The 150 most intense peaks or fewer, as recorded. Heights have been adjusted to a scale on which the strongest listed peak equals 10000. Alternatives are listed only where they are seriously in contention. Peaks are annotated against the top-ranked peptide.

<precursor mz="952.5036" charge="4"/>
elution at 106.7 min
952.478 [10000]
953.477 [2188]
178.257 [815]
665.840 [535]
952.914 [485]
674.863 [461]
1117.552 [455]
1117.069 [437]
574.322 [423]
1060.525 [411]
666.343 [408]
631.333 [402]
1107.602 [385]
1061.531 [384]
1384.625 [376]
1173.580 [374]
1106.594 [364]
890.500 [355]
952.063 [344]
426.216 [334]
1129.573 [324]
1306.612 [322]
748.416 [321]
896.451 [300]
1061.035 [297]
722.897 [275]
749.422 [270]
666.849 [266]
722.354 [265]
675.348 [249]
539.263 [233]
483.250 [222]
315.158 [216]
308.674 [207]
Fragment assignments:
- b12-H2O++, 665.840
- b12++, 674.863
- y19++, 1117.069
- b10++, 574.322
- y18++, 1060.525
- b12-H2O++ M+1, 666.343
- b11++, 631.333
- y9+ M+1, 1107.602
- y18++ M+2, 1061.531
- y9+, 1106.594
- b8+, 890.500
- y6+, 748.416
- y18++ M+1, 1061.035
- b13-NH3++, 722.897
- y6+ M+1, 749.422
- b12-H2O++ M+2, 666.849
Assignment: KPVDLHTVWANSIILSADVNHLYNPNFPEVYLK [90%]
Modified residues: none; Elemental formula: C178H268N44O49; Calculated mass: 3805.9832 Da; Precursor error: +0.6 ppm; Bonds covered: 8 of 32; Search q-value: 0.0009; Residues the ladder does not order: K1-V8, W9-A10, S16-N24, P25-F27, P28-K33

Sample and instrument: Proteins were digested with trypsin. Dissociation method: HCD.